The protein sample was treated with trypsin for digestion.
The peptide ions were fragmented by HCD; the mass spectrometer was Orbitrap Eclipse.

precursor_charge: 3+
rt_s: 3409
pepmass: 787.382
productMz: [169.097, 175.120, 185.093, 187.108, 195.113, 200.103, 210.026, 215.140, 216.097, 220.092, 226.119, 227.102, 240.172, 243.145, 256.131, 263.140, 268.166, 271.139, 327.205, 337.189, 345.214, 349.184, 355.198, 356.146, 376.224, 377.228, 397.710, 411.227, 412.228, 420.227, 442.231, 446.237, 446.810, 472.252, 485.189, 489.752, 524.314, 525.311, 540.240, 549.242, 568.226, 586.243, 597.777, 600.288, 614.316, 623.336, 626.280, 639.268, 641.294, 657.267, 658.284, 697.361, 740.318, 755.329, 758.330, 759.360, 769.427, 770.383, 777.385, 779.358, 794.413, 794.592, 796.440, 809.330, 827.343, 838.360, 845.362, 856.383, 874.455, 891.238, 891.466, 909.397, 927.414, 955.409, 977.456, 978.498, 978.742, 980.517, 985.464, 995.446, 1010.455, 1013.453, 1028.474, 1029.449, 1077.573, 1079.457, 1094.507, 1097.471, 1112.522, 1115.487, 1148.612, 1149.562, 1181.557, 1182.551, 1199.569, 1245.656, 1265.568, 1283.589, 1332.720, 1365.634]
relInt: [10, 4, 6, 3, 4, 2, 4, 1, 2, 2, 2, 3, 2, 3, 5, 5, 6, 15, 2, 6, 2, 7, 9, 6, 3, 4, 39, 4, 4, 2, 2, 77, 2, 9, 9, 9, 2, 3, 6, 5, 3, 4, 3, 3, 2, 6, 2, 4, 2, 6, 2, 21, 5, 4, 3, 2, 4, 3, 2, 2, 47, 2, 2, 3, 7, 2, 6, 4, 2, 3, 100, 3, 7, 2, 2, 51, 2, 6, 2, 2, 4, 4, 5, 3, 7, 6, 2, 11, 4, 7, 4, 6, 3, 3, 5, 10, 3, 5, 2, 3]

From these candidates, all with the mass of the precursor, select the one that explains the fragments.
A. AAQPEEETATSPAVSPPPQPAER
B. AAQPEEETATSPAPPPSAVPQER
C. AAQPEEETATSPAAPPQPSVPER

AAQPEEETATSPAVSPPPQPAER, candidate A. Matched b and y fragment ions: 21 for A, 14 for B and 12 for C.

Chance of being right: 99%
Annotation:
m/z 169.10: int. PA
m/z 175.12: y1
m/z 185.09: int. SP
m/z 187.11: int. VS
m/z 195.11: int. PP
m/z 200.10: int. AQ
m/z 226.12: int. QP
m/z 227.10: int. PE
m/z 243.15: a3
m/z 256.13: int. SPA
m/z 268.17: int. PAV
m/z 271.14: b3
m/z 349.18: y6^2+
m/z 355.20: int. SPAV
m/z 356.15: int. PEE
m/z 397.71: y7^2+
m/z 420.23: int. PPPQ
m/z 446.24: y8^2+
m/z 472.25: y4
m/z 485.19: int. PEEE
m/z 489.75: y9^2+
m/z 614.32: y12-18^2+
m/z 623.34: y12^2+
m/z 626.28: b6
m/z 697.36: y6
m/z 755.33: b7
m/z 777.39: y7-17
m/z 794.41: y7
m/z 838.36: b8-18
m/z 856.38: b8
m/z 874.46: y8-17
m/z 891.47: y8
m/z 909.40: b9-18
m/z 927.41: b9
m/z 978.50: y9
m/z 1010.46: b10-18
m/z 1077.57: y10
m/z 1097.47: b11-18
m/z 1115.49: b11
m/z 1148.61: y11
m/z 1245.66: y12
m/z 1265.57: b13-18
m/z 1283.59: b13
m/z 1365.63: b14-17